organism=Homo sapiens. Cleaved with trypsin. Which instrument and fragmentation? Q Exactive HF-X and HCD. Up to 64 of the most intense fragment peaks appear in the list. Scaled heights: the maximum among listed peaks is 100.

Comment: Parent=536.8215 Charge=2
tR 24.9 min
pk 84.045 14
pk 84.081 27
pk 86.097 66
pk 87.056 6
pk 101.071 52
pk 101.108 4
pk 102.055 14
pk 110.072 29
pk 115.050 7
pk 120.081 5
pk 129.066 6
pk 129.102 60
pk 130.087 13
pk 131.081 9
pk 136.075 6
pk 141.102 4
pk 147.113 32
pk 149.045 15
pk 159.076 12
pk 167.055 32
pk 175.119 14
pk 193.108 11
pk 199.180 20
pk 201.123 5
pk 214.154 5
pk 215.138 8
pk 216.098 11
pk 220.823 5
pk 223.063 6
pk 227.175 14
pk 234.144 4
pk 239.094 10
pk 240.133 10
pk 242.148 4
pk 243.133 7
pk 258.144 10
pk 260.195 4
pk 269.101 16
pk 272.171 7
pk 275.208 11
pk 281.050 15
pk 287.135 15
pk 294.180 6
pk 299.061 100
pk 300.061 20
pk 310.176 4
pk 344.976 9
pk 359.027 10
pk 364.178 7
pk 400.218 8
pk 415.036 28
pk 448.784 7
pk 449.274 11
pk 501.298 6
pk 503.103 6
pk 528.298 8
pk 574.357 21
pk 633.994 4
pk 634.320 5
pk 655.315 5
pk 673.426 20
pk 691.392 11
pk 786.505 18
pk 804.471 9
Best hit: ASQLVGIEKK, 0.99
Elemental formula: C47H85N13O15
Theoretical neutral mass: 1071.6288 Da
Precursor error: -0.3 ppm
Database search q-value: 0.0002
Protein match: Ubiquitin-conjugating enzyme E2 T (UBE2T, Q9NPD8)
Position in protein: 183-192
Residues whose order the peaks leave open: G6-E8
Peak identities:
mz,ion
84.045,imm E-H2O
84.081,imm K-NH3
86.097,imm L/I
101.071,imm Q
101.108,imm K
102.055,imm E
129.102,y1-H2O
130.087,y1-NH3
131.081,a2
147.113,y1
159.076,b2
275.208,y2
287.135,b3
400.218,b4
448.784,y8-H2O(2+)
449.274,y8-NH3(2+)
501.298,y9(2+)
574.357,y5
673.426,y6
786.505,y7